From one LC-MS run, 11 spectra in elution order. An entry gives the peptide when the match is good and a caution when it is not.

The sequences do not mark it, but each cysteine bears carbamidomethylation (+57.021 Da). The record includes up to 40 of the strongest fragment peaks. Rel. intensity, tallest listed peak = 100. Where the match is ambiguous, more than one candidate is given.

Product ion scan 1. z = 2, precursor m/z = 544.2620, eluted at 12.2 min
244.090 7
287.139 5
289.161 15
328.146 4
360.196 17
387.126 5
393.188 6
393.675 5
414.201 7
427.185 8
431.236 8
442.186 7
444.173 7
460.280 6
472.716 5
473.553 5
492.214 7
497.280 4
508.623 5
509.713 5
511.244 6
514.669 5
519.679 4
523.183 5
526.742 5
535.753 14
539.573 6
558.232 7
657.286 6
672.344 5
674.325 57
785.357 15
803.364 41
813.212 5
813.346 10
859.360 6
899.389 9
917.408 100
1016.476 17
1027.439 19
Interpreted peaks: 803.36 (y7) | 917.41 (y8) | 785.36 (y7-H2O) | 393.19 (y7-H2O^2+) | 393.68 (y7-NH3^2+) | 899.39 (y8-H2O) | 535.75 (prec-NH3^2+)
Top candidate: LGNGYAYSSR (prob. 0.60)
Neutral mass: 1086.509 Da

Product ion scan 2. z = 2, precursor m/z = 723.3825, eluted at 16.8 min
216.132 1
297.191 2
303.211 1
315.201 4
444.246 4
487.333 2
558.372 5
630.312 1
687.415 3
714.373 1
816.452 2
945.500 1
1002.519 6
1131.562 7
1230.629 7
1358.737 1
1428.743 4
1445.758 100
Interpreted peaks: 303.21 (y2) | 487.33 (y4) | 558.37 (y5) | 687.42 (y6) | 816.45 (y7) | 945.50 (y8) | 1002.52 (y9) | 1131.56 (y10) | 1230.63 (y11) | 1358.74 (y12) | 216.13 (b2) | 315.20 (b3) | 444.25 (b4) | 630.31 (b6) | 297.19 (b3-H2O) | 714.37 (prec-H2O^2+) | 1445.76 (prec)
Top candidate: SKVEGEEEAALKR (prob. 0.99)
Modifications: none | Molecular formula: C60H104N18O23 | Protein match: ATP-dependent clp protease ATP-binding subunit ClpA (clpA, A0A0H3C9D6) | Neutral mass: 1444.750 Da

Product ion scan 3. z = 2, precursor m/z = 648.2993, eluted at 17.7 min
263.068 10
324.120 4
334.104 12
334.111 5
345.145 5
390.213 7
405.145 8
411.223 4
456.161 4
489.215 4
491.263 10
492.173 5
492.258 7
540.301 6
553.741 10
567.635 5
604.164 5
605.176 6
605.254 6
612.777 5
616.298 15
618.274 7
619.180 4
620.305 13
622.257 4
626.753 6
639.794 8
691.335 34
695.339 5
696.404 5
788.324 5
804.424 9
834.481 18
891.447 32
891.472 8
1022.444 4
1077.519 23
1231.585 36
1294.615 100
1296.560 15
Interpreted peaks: 390.21 (y4) | 491.26 (y5) | 620.31 (y6) | 691.34 (y7) | 804.42 (y8) | 891.45 (y9) | 1077.52 (y11) | 612.78 (y12^2+) | 334.10 (b3) | 405.15 (b4) | 492.17 (b5) | 605.25 (b6) | 616.30 (prec-CH4SO^2+) | 639.79 (prec-NH3^2+)
Top candidate: AM[Oxidation]DASIAETGSAR (prob. 0.99)
Modifications: oxidation on M2 | Molecular formula: C50H86N16O22S | Protein match: Glucans biosynthesis glucosyltransferase H (opgH, B8GX72) | Neutral mass: 1294.584 Da

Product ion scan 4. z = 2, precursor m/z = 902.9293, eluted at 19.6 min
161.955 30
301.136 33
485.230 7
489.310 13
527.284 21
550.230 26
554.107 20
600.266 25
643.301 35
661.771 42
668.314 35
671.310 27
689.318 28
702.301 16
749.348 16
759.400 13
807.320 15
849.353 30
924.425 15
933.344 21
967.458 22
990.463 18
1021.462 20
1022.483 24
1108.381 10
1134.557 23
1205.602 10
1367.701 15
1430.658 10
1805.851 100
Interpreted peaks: 924.43 (y8) | 1021.46 (y9) | 1134.56 (y10) | 1205.60 (y11) | 689.32 (y13^2+) | 600.27 (b6) | 671.31 (b7) | 1430.66 (b14) | 550.23 (int. PDHAE)
Top candidate: VAEQDGALPPDHAEAER (prob. 0.90)
Modifications: none | Molecular formula: C75H117N23O29 | Protein match: DUF2336 domain-containing protein (CCNA_02720, A0A0H3CBC6) | Neutral mass: 1803.844 Da

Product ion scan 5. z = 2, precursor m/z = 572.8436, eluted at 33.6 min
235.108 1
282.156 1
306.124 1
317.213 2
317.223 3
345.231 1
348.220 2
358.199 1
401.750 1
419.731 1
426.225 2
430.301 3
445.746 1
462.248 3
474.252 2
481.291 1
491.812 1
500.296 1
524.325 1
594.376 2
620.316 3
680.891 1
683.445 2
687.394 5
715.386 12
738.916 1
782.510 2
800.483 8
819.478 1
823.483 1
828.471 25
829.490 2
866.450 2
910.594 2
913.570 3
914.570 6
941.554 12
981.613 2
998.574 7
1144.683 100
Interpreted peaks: 430.30 (y4) | 715.39 (b6) | 358.20 (b6^2+) | 828.47 (b7) | 941.55 (b8) | 998.57 (b9) | 687.39 (a6) | 1144.68 (prec)
Top candidate: DPKAFRIIGK (prob. 0.90)
Modifications: none | Molecular formula: C53H89N15O13 | Protein match: Membrane-bound aldehyde dehydrogenase, large subunit (CCNA_02352, A0A0H3CA84) | Neutral mass: 1143.673 Da

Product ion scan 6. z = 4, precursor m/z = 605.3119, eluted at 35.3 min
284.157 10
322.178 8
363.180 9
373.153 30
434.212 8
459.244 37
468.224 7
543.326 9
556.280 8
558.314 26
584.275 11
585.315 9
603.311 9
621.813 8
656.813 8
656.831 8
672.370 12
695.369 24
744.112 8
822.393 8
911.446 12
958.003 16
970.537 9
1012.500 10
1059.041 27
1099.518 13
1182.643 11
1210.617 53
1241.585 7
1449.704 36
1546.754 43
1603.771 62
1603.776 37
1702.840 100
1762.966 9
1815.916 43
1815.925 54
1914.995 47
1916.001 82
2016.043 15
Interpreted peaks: 459.24 (y3) | 558.31 (y4) | 695.37 (y5) | 911.45 (y7) | 1012.50 (y8) | 1099.52 (y9) | 1241.59 (y11) | 656.83 (y12^2+) | 1449.70 (y13) | 1546.75 (y14) | 1603.77 (y15) | 1702.84 (y16) | 1815.93 (y17) | 1915.00 (y18) | 958.00 (y18^2+) | 2016.04 (y19) | 1059.04 (y20^2+) | 603.31 (b6) | 585.32 (b6-H2O) | 363.18 (int. GPHA) | 1916.00 (y18 M+1)
Top candidate: LGMTTVLVGPHAAASTSEHVHFR (prob. 0.99)
Modifications: none | Molecular formula: C106H168N32O31S | Protein match: Pyrimidine 5'-nucleotidase family protein (CCNA_00284, A0A0H3C5K2) | Neutral mass: 2417.218 Da

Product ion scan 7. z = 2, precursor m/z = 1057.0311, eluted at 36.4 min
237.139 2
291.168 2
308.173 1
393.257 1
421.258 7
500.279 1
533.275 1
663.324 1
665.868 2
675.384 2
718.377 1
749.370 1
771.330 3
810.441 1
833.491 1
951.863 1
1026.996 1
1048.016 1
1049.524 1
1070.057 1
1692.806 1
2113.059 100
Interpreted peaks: 1692.81 (y16) | 237.14 (b2) | 308.17 (b3) | 421.26 (b4) | 718.38 (b7) | 1048.02 (prec-H2O^2+) | 2113.06 (prec)
Top candidate: HVALPEATAYAAEDADVTLR (prob. 0.60)
Neutral mass: 2112.048 Da

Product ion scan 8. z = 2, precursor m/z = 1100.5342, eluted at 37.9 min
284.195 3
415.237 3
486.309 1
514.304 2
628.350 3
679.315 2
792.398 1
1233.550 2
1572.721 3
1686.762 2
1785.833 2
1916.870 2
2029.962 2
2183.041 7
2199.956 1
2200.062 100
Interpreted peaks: 679.32 (y5) | 792.40 (y6) | 1233.55 (y10) | 1572.72 (y13) | 1686.76 (y14) | 1785.83 (y15) | 1916.87 (y16) | 2029.96 (y17) | 284.20 (b3) | 415.24 (b4) | 514.30 (b5) | 628.35 (b6) | 486.31 (a5) | 2200.06 (prec)
Top candidate: AVLMVNPEICSGHLNFQDR (prob. 0.90)
Modifications: only the fixed ones | Molecular formula: C94H150N28O29S2 | Protein match: 3-oxoacyl-(Acyl-carrier-protein) synthase III (CCNA_01509, A0A0H3C9K7) | Neutral mass: 2199.054 Da

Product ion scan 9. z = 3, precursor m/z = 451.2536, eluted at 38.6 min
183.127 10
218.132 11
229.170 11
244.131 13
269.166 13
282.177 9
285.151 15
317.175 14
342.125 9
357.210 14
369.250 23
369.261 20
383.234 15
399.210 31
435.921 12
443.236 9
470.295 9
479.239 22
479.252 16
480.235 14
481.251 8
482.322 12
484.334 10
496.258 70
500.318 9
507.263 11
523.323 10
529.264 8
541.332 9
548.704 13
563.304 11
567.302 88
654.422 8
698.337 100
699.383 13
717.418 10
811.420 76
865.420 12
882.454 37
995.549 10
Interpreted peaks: 399.21 (y3) | 496.26 (y4) | 567.30 (y5) | 698.34 (y6) | 811.42 (y7) | 882.45 (y8) | 995.55 (y9) | 244.13 (b3) | 357.21 (b4) | 470.30 (b5) | 541.33 (b6) | 654.42 (b7) | 479.24 (y4-NH3) | 865.42 (y8-NH3) | 523.32 (b6-H2O) | 369.25 (int. AALL)
Top candidate: TAALLALMAPSHR (prob. 0.99)
Modifications: none | Molecular formula: C59H102N18O16S | Protein match: DNA (cytosine-5-)-methyltransferase (CCNA_03741, A0A0H3CFS9) | Neutral mass: 1350.739 Da

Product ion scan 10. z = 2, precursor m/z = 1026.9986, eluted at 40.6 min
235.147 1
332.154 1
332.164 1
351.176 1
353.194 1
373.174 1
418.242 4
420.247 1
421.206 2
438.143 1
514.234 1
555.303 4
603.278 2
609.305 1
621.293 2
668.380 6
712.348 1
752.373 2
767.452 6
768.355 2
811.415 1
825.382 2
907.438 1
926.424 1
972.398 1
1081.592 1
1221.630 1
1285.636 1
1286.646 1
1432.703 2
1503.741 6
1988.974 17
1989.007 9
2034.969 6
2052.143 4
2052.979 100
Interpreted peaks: 418.24 (y4) | 555.30 (y5) | 668.38 (y6) | 767.45 (y7) | 1081.59 (y10) | 1285.64 (y12) | 1432.70 (y13) | 1503.74 (y14) | 752.37 (y14^2+) | 421.21 (b4) | 621.29 (b6) | 768.36 (b7) | 825.38 (b8) | 972.40 (b9) | 1221.63 (y12-CH4SO) | 332.16 (b3-H2O) | 603.28 (b6-H2O) | 2052.98 (prec) | 1286.65 (y12 M+1)
Top candidate: TTFAEAFGM[Oxidation]ADQVLHSGVR (prob. 0.99)
Modifications: oxidation on M9 | Molecular formula: C89H137N25O29S | Protein match: Cell division protein FtsZ (ftsZ, B8H080) | Neutral mass: 2051.983 Da

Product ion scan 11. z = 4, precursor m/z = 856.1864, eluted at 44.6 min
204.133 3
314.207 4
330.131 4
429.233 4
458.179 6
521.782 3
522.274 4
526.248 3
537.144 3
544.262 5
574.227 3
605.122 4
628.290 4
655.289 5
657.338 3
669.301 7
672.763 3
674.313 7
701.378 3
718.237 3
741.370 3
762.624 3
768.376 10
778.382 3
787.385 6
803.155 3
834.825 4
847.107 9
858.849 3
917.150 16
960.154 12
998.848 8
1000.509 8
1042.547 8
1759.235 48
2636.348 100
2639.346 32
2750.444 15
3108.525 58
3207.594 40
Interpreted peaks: 1042.55 (y9) | 521.78 (y9^2+) | 847.11 (y22^3+) | 2636.35 (y23) | 917.15 (y24^3+) | 960.15 (y25^3+) | 3108.53 (y27) | 3207.59 (y28) | 314.21 (b3) | 429.23 (b4) | 544.26 (b5) | 526.25 (b5-H2O) | 655.29 (b6-H2O) | 768.38 (b7-H2O) | 330.13 (int. VDD)
Top candidate: TLVDDEIPMNDGCLRPVELVIPEGSMLRPR (prob. 0.90)
Modifications: only the fixed ones | Molecular formula: C146H245N41O47S3 | Protein match: N-methylhydantoinase HyuB (CCNA_02454, A0A0H3C9T9) | Neutral mass: 3420.716 Da

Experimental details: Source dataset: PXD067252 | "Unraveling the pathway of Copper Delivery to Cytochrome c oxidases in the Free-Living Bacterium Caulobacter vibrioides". Sample: Caulobacter vibrioides NA1000. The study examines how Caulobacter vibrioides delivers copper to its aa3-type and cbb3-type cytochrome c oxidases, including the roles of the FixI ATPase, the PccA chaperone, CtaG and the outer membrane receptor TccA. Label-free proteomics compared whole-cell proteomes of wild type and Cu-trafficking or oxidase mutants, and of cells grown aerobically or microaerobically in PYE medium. Experimental condition: strain: NA1000; material: whole cells. The digestion used trypsin. Acquisition was done on timsTOF Pro.